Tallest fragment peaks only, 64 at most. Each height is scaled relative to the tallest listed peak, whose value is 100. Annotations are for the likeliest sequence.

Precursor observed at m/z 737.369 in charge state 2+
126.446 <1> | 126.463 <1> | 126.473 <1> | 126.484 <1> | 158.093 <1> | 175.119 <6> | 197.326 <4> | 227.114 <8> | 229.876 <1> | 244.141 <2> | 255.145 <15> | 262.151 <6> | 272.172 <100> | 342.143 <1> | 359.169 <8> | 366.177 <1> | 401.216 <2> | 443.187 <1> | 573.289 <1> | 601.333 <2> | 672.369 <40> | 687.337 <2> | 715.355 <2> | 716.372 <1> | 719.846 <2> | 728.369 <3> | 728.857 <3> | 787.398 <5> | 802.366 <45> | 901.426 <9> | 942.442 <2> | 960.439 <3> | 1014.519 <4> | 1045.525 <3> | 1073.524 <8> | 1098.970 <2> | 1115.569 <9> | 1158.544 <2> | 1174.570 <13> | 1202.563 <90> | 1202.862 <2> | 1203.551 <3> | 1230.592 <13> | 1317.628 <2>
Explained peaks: 175.119: y1, 272.172: y2, 401.216: y3, 601.333: y5, 672.369: y6, 787.398: y7, 901.426: y8, 1014.519: y9, 1115.569: y10, 1230.592: y11, 244.141: b2, 359.169: b3, 573.289: b5, 687.337: b6, 802.366: b7, 960.439: b9, 1073.524: b10, 1202.563: b11, 158.093: y1-NH3, 255.145: y2-NH3, 227.114: b2-NH3, 342.143: b3-NH3, 443.187: b4-NH3, 942.442: b9-H2O, 1045.525: a10, 1174.570: a11, 728.369: precursor-H2O(2+), 728.857: precursor-NH3(2+)
Proposed peptides:
1) SRDTLNDASLEPR (very high, 99%)
Chemical formula: C59H100N20O24 | Explained intensity: 93% | Backbone bonds with an ion: 11 of 12 | Protein: DEAD/DEAH box helicase (SMACR_01134, A0A8S8ZM46) | Species: Sordaria macrospora | Stretches of unproven order: S1-R2

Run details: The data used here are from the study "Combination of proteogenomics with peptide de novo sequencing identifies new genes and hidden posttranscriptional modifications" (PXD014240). The sample originates from Sordaria macrospora. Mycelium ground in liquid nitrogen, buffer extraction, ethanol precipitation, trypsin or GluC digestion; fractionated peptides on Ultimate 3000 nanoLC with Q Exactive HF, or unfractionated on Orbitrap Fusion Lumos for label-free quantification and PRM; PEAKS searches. Sample conditions: strain: R19027 (wild type); genotype: wild type; genome: PRJNA391581; material: mycelium; time: 7 days; medium: BMM liquid medium; method: trypsin digestion, pH 8. Cleaved with trypsin.